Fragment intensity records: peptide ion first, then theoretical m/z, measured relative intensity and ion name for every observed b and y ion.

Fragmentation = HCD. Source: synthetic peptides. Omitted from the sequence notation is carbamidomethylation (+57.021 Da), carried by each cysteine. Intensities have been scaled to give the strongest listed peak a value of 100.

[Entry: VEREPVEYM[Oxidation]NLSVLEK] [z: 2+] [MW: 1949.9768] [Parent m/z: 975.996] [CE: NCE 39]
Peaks
147.11; 49 y1
229.12; 16 b2
276.16; 28 y2
385.22; 17 b3
389.24; 33 y3
488.31; 13 y4
501.75; 21 b8(2+)
514.26; 35 b4
575.27; 8 b9(2+)
575.34; 9 y5
611.31; 8 b5
688.83; 9 b11(2+)
710.38; 34 b6
839.43; 100 b7
1002.49; 33 b8
1149.52; 16 b9
1263.57; 11 b10

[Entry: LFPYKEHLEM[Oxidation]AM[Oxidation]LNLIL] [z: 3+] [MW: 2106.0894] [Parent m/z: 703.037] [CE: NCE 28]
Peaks
132.10; 25 y1
245.19; 32 y2
261.16; 48 b2
325.19; 35 b5(2+)
358.21; 4 b3
579.30; 4 b9(2+)
688.34; 38 b11(2+)
729.87; 7 y12(2+)
761.86; 49 b12(2+)
818.40; 17 b13(2+)
875.42; 100 b14(2+)
915.47; 8 b7
923.98; 5 y15(2+)
931.96; 60 b15(2+)
988.50; 4 b16(2+)
1028.56; 16 b8
1375.67; 5 b11

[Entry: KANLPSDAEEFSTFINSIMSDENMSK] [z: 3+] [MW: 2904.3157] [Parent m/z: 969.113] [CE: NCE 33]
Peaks
147.11; 14 y1
234.14; 36 y2
365.19; 13 y3
427.27; 43 b4
479.23; 30 y4
528.25; 19 b10(2+)
601.79; 20 b11(2+)
608.27; 27 y5
723.30; 22 y6
726.38; 15 b7
797.42; 15 b8
810.33; 69 y7
926.44; 34 b17(2+)
926.46; 34 b9
941.37; 100 y8
1054.45; 35 y9
1055.50; 80 b10
1141.49; 26 y10
1202.57; 25 b11
1255.53; 50 y11
1289.60; 12 b12
1368.61; 21 y12
1390.65; 21 b13
1537.72; 16 b14

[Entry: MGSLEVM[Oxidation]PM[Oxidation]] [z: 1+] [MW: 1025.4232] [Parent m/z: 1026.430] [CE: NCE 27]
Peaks
166.05; 6 y1
189.07; 1 b2
263.11; 100 y2
276.10; 2 b3
389.19; 3 b4
410.14; 65 y3
509.21; 9 y4
518.23; 18 b5
617.30; 22 b6
638.25; 2 y5
751.34; 2 y6
764.33; 55 b7
838.37; 1 y7
861.38; 2 b8

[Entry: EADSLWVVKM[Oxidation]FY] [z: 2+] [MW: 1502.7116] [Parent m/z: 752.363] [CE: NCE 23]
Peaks
182.08; 22 y1
201.09; 5 b2
316.11; 8 b3
329.15; 36 y2
403.15; 11 b4
476.18; 20 y3
514.77; 3 b9(2+)
516.23; 38 b5
588.29; 59 b10(2+)
604.28; 96 y4
652.32; 3 y10(2+)
661.83; 24 b11(2+)
702.31; 31 b6
703.35; 69 y5
801.38; 34 b7
802.42; 78 y6
900.45; 34 b8
988.50; 100 y7
1028.54; 15 b9
1101.58; 11 y8
1175.58; 36 b10
1188.61; 7 y9
1303.64; 7 y10
1322.64; 10 b11

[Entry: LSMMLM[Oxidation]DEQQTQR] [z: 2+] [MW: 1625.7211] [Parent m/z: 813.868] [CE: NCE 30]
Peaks
175.12; 24 y1
201.12; 23 b2
303.18; 24 y2
332.16; 39 b3
404.23; 38 y3
463.20; 26 b4
526.23; 14 y8(2+)
532.28; 36 y4
576.29; 4 b5
582.77; 22 y9(2+)
648.29; 11 y10(2+)
660.34; 39 y5
713.81; 8 y11(2+)
789.38; 44 y6
838.35; 3 b7
904.41; 100 y7
1051.45; 95 y8
1164.53; 67 y9
1295.57; 26 y10
1426.61; 8 y11

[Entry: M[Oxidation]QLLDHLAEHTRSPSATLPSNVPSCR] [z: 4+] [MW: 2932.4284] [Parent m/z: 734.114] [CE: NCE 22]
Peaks
175.12; 1 y1
260.12; 14 y4(2+)
276.10; 3 b2
309.66; 2 y5(2+)
389.19; 1 b3
422.18; 2 y3
458.72; 100 y8(2+)
515.26; 6 y9(2+)
519.23; 80 y4
565.78; 1 y10(2+)
601.97; 2 b16(3+)
602.79; 1 b10(2+)
617.30; 1 b5
618.30; 7 y5
635.65; 24 b17(3+)
673.34; 32 b18(3+)
705.69; 4 b19(3+)
732.35; 9 y6
734.70; 46 b20(3+)
772.72; 18 b21(3+)
773.05; 18 y21(3+)
805.74; 30 b22(3+)
819.38; 9 y7
867.44; 1 b7
886.79; 2 y24(3+)
902.44; 4 b16(2+)
916.43; 49 y8
952.97; 25 b17(2+)
1009.51; 63 b18(2+)
1101.55; 2 b20(2+)
1158.57; 7 b21(2+)
1159.08; 9 y21(2+)
1208.11; 5 b22(2+)

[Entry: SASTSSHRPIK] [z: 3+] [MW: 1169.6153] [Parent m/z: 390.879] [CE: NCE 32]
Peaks
147.11; 64 y1
159.08; 100 b2
260.20; 6 y2
325.71; 18 y5(2+)
357.25; 21 y3
369.22; 21 y6(2+)
412.74; 64 y7(2+)
463.26; 51 y8(2+)
506.78; 59 y9(2+)
513.35; 32 y4
650.41; 44 y5
737.44; 47 y6
824.47; 79 y7

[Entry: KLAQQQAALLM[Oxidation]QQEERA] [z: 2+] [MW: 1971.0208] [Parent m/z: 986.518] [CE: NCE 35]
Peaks
242.19; 33 b2
246.16; 80 y2
313.22; 75 b3
375.20; 100 y3
504.24; 52 y4
569.34; 42 b5
632.30; 54 y5
697.40; 38 b6
760.36; 84 y6
768.44; 36 b7
839.47; 52 b8
907.39; 53 y7
952.56; 43 b9
1020.48; 50 y8
1065.64; 24 b10
1133.56; 46 y9
1204.60; 49 y10
1275.64; 52 y11
1403.69; 21 y12
1531.75; 8 y13

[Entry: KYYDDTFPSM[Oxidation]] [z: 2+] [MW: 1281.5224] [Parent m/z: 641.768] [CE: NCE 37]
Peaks
166.05; 93 y1
253.09; 82 y2
292.17; 5 b2
350.14; 100 y3
455.23; 8 b3
497.21; 4 y4
570.26; 10 b4
685.28; 8 b5
786.33; 9 b6
933.40; 13 b7

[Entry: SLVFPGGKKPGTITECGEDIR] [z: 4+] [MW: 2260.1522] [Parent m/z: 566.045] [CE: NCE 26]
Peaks
175.12; 5 y1
201.12; 45 b2
288.20; 42 y2
300.19; 23 b3
375.17; 14 y6(2+)
403.23; 16 y3
439.69; 2 y7(2+)
447.26; 5 b4
490.21; 2 y8(2+)
532.27; 8 y4
546.75; 2 y9(2+)
573.29; 2 y16(3+)
589.29; 40 y5
605.64; 100 y17(3+)
654.66; 32 y18(3+)
687.69; 54 y19(3+)
725.38; 5 y20(3+)
749.32; 25 y6
756.92; 7 b15(2+)
859.43; 5 y16(2+)
865.45; 2 b17(2+)
878.37; 9 y7
907.96; 35 y17(2+)
979.41; 5 y8